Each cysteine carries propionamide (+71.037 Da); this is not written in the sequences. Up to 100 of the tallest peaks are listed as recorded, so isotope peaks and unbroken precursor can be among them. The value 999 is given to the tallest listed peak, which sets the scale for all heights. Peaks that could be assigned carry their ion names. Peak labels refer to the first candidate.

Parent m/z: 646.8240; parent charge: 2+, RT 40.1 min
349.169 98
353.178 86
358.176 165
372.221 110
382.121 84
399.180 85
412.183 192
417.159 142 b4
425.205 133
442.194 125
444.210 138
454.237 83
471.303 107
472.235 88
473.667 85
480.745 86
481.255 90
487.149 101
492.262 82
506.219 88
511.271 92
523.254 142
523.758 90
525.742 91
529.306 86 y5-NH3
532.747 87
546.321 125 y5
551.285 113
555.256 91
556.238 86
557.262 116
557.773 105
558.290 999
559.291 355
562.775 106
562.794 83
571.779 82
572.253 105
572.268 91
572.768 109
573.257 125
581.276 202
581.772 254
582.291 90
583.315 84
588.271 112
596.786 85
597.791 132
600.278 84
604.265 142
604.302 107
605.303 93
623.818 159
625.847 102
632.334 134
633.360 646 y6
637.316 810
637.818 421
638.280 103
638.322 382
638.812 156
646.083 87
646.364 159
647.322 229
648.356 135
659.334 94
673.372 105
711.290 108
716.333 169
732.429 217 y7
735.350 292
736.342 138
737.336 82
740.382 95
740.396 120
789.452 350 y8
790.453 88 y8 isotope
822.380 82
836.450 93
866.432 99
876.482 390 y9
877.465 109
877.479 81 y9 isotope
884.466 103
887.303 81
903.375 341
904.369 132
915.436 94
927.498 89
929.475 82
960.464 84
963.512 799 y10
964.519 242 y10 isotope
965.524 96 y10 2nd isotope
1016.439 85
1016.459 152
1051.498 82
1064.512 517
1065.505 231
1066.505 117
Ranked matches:
1. DDVSSGVSQLASK	high
Modifications: none; Formula: C52H89N15O23; Error: +6.1 ppm; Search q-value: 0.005; Precursor neutral mass: 1291.633 Da; Cleavage: one end was not made by the enzyme

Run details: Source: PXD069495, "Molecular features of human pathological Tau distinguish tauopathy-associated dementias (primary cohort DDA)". The biological material was derived from Homo sapiens. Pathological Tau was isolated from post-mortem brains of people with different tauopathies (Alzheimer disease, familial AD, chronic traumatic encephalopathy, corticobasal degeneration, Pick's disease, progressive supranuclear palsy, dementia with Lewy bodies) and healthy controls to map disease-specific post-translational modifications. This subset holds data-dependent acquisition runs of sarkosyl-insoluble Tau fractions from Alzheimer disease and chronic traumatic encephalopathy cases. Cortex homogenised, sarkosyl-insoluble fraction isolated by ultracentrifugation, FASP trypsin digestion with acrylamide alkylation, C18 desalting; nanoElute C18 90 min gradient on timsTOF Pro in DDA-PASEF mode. Sample conditions: material: cerebral cortex; clinical group: Alzheimer disease; extract: sarkosyl-insoluble fraction. Peptides were generated by digestion with trypsin. Spectrometer: timsTOF Pro.